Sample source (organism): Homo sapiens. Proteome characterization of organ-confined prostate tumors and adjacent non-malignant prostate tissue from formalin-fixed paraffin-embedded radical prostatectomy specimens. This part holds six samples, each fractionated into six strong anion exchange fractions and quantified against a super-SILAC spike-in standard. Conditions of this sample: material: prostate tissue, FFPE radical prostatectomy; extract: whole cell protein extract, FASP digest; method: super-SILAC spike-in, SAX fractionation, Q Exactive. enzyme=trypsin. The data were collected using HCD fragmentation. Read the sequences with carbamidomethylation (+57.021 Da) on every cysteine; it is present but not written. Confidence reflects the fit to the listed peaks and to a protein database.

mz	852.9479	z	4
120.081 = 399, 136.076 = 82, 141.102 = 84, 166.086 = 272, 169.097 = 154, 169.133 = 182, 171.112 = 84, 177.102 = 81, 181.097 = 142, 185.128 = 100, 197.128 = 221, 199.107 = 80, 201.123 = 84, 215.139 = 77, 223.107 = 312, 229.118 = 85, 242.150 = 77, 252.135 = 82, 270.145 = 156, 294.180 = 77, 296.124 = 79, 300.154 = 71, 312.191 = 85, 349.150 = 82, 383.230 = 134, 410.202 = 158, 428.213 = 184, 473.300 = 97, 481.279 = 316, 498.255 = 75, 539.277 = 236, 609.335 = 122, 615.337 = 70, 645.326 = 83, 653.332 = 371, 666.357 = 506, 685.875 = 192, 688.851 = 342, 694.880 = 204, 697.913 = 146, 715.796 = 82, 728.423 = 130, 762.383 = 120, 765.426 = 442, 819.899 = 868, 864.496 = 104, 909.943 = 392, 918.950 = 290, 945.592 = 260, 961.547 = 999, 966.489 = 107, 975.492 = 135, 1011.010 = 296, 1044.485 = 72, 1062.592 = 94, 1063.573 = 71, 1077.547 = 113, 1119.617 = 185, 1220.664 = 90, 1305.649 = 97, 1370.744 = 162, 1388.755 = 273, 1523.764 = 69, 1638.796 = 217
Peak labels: 120.08 -> Imm-F, 136.08 -> Imm-Y, 141.10 -> internal AP-CO, 169.10 -> internal AP, 169.13 -> internal PV-CO, 171.11 -> internal GL, 181.10 -> internal PT-H2O, 185.13 -> internal LA, 197.13 -> internal PV, 199.11 -> internal PT, 201.12 -> internal LS, 215.14 -> internal TL, 229.12 -> internal DI, 252.14 -> internal PAT-H2O, 270.15 -> internal PAT, 294.18 -> internal PTL-H2O, 300.15 -> internal IDA, 312.19 -> internal PTL, 383.23 -> internal PTLA, 428.21 -> internal PATGT, 481.28 -> y9++, 539.28 -> b9++, 609.34 -> y5, 615.34 -> b5, 653.33 -> b11++, 666.36 -> y6, 685.88 -> y14-H2O++, 688.85 -> b12++, 694.88 -> y14++, 728.42 -> b6, 762.38 -> b13++, 765.43 -> y7, 819.90 -> b14++, 864.50 -> y8, 909.94 -> b16-H2O++, 918.95 -> b16++, 961.55 -> y9, 966.49 -> b17-H2O++, 975.49 -> b17++, 1011.01 -> b18++, 1062.59 -> y10, 1077.55 -> b9, 1119.62 -> y11, 1220.66 -> y12, 1305.65 -> b11, 1370.74 -> y14-H2O, 1388.76 -> y14, 1523.76 -> b13, 1638.80 -> b14
Match: [Gln->pyro-Glu]-QRPIHLSFDIDAFDPTLAPATGTPVVGGLTYR (99%)
Modifications: cyclisation to pyroglutamate on the N-terminus
Chemical formula: C156H238N40O46
Theoretical neutral mass: 3407.7514 Da
Bonds covered: 18 of 31
From protein: Arginase-2, mitochondrial (ARG2, P78540)
Taxon: Homo sapiens
Neutral mass: 3407.762 Da
Order not shown by the fragments: Q1-H5, S7-D9, I10-D11, P15-T16, P19-A20, G28-R32